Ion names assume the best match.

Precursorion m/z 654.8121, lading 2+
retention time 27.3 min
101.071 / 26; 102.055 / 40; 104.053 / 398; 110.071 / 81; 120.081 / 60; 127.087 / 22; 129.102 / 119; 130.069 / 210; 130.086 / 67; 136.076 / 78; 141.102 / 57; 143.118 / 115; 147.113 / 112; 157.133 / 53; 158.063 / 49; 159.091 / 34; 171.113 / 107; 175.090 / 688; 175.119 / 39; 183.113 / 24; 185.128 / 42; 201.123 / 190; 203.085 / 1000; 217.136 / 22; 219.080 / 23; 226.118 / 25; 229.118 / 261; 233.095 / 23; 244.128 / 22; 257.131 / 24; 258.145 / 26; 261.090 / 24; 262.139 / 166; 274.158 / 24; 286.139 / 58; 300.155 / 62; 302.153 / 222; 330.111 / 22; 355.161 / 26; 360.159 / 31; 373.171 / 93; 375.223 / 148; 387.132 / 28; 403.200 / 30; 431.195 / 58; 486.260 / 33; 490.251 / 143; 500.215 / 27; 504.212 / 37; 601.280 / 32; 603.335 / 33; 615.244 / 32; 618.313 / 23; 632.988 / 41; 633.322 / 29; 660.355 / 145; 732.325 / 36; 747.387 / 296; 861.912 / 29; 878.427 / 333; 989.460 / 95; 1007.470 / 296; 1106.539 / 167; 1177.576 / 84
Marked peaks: 147.11 is y1+ +K; 262.14 is y2+ +D; 375.22 is y3+ +L; 490.25 is y4+ +D; 603.34 is y5+ +L; 660.36 is y6+ +G; 747.39 is y7+ +S; 878.43 is y8+ +M; 1007.47 is y9+ +E; 1106.54 is y10+ +V; 1177.58 is y11+ +A; 203.09 is b2+ +MA; 302.15 is b3+ +V; 431.20 is b4+ +E; 129.10 is y1-H2O+; 130.09 is y1-NH3+; 244.13 is y2-H2O+; 989.46 is y9-H2O+; 175.09 is a2+; 274.16 is a3+; 403.20 is a4+; 143.12 is internal AV-CO; 171.11 is internal AV; 201.12 is internal VE-CO; 219.08 is internal MS; 229.12 is internal VE; 233.10 is internal EM-CO; 258.15 is internal SGL; 261.09 is internal EM; 286.14 is internal GLD; 300.16 is internal AVE; 360.16 is internal VEM; 373.17 is internal SGLD; 102.06 is Imm-E; 104.05 is Imm-M
Peptide call: MAVEMSGLDLDK (99%)
PTMs: none; Elemental formula: C54H93N13O20S2; Mass error: -0.4 ppm; Explained intensity: 82%; Protein: 3-oxoacyl-[acyl-carrier-protein] synthase 2 (Cthe_0932, A3DDY7); Protein positions: 83-94; Observed mass: 1307.610 Da; Order taken from the database: none

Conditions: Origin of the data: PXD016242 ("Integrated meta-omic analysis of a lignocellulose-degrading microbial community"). Sample conditions: organism: SEM1b microbial consortium (Ruminiclostridium thermocellum, Coprothermobacter proteolyticus, Methanothermobacter thermautotrophicus and others); material: cells from culture; medium: spruce cellulose medium; time: 13 h. Digest: trypsin. Note that the data were acquired on Q Exactive with HCD fragmentation.